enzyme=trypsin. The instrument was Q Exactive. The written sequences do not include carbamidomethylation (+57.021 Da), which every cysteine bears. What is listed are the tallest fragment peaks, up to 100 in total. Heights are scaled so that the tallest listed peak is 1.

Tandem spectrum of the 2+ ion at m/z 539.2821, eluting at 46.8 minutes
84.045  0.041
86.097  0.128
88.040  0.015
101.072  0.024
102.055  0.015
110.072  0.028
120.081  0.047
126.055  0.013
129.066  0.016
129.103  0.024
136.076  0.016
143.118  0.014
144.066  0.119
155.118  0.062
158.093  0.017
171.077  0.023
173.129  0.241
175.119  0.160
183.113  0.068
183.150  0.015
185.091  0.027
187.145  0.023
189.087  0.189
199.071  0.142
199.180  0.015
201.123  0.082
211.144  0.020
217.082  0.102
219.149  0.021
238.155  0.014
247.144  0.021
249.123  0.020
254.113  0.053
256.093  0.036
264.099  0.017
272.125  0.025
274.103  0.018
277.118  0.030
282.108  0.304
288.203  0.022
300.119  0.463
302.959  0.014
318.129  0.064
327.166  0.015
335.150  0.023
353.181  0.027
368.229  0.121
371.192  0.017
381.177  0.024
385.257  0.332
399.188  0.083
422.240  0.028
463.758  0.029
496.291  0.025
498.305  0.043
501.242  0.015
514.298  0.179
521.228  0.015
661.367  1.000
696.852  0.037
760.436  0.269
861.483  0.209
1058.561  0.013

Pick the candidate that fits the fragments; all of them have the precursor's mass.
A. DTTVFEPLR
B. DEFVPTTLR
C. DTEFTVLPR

DTTVFEPLR, candidate A.

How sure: 99%
Peak assignments:
m/z 84.045: imm E-H2O
m/z 86.097: imm L/I
m/z 88.040: a1
m/z 102.055: imm E
m/z 120.081: imm F
m/z 158.093: y1-NH3
m/z 173.129: internal-TV-CO
m/z 175.119: y1
m/z 183.113: internal-TV-H2O
m/z 183.150: internal-PL-CO
m/z 189.087: a2
m/z 199.071: b2-H2O
m/z 201.123: internal-TV
m/z 211.144: internal-PL
m/z 217.082: b2
m/z 219.149: internal-VF-CO
m/z 247.144: internal-VF
m/z 249.123: internal-FE-CO
m/z 277.118: internal-FE
m/z 288.203: y2
m/z 300.119: b3-H2O
m/z 318.129: b3
m/z 368.229: y3-NH3
m/z 385.257: y3
m/z 399.188: b4-H2O
m/z 422.240: y7-H2O++
m/z 496.291: y4-H2O
m/z 514.298: y4
m/z 661.367: y5
m/z 760.436: y6
m/z 861.483: y7